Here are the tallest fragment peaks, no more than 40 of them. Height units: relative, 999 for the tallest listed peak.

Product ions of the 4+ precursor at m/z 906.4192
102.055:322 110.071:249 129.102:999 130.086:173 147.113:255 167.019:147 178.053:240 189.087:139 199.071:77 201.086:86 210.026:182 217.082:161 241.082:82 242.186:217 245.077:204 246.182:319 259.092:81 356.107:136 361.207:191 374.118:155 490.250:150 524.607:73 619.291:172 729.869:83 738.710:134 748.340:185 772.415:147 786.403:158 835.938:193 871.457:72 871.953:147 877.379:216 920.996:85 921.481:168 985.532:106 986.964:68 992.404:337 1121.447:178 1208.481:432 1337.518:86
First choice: LKC(+57.02)GSGPVHISGQHLVAVEEDAESEDEEEEDVK via the M+1 peak
Match confidence: 0.90
Mods: carbamidomethylation on C3
Formula: C150H237N41O61S
Calculated mass: 3620.6424 Da
Matched intensity: 87%
Bond coverage: 19 of 32
Protein match: Nucleophosmin (NPM1, P06748)
Residues: 102-134
Taxon: Homo sapiens
Neutral mass: 3621.648 Da (M+1 peak)
Residues whose order the peaks leave open: L1-K2, C3-H14, E20-D21
Ion assignments: 102.06: immonium E, 110.07: immonium H, 129.10: y1-18, 130.09: y1-17, 147.11: y1, 189.09: internal-ES-28, 199.07: internal-ES-18, 201.09: internal-AE, 217.08: internal-ES, 241.08: internal-EE-18, 242.19: b2, 245.08: internal-ED, 246.18: y2, 259.09: internal-EE, 356.11: internal-EED-18, 361.21: y3, 374.12: internal-EED, 490.25: y4, 524.61: b15^3, 619.29: y5, 729.87: b14^2, 738.71: b21^3, 748.34: y6, 786.40: b15^2, 835.94: b16^2, 871.46: b17^2, 871.95: b17^2 isotope, 877.38: y7, 921.00: b18^2, 985.53: b19^2, 992.40: y8, 1121.45: y9, 1208.48: y10, 1337.52: y11

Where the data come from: Derived from Homo sapiens. Enzymatic digestion was performed using trypsin. The peptide ions were fragmented by HCD.